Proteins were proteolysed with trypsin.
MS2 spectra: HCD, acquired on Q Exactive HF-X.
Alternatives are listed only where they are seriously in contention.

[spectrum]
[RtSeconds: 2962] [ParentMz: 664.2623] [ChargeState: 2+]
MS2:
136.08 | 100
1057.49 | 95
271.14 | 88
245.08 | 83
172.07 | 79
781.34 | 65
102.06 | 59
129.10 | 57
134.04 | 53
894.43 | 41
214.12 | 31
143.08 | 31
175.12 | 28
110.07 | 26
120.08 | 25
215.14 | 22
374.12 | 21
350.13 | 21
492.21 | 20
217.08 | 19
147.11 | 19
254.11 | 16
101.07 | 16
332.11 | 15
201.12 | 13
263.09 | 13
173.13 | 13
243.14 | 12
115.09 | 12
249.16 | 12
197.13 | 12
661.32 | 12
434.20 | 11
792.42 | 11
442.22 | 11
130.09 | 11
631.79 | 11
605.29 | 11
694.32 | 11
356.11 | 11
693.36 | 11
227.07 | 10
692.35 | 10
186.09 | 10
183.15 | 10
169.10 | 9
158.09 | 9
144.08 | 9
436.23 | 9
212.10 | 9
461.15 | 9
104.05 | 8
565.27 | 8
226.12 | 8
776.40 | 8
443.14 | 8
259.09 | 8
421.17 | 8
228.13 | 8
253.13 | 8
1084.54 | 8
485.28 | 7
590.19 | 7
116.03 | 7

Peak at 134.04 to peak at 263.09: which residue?
The residue mass of glutamate (E) is 129.04, which matches the gap of 129.05.

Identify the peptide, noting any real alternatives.
1) AAAYDISEDEED (confidence 99%)

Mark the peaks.
134.04 -> y1 | 263.09 -> y2 | 143.08 -> b2 | 214.12 -> b3 | 492.21 -> b5 | 605.29 -> b6 | 116.03 -> y1-H2O | 245.08 -> y2-H2O | 374.12 -> y3-H2O | 115.09 -> a2 | 350.13 -> AYD internal | 421.17 -> AAYD internal | 461.15 -> SEDE internal | 102.06 -> E immonium | 136.08 -> Y immonium
Another precursor seems to contribute: NGVYISEENFR (2+, m/z 664.32): 172.07 -> b2 | 175.12 -> y1 | 271.14 -> b3 | 434.20 -> b4 | 436.23 -> y3 | 565.27 -> y4 | 781.34 -> y6 | 894.43 -> y7 | 1057.49 -> y8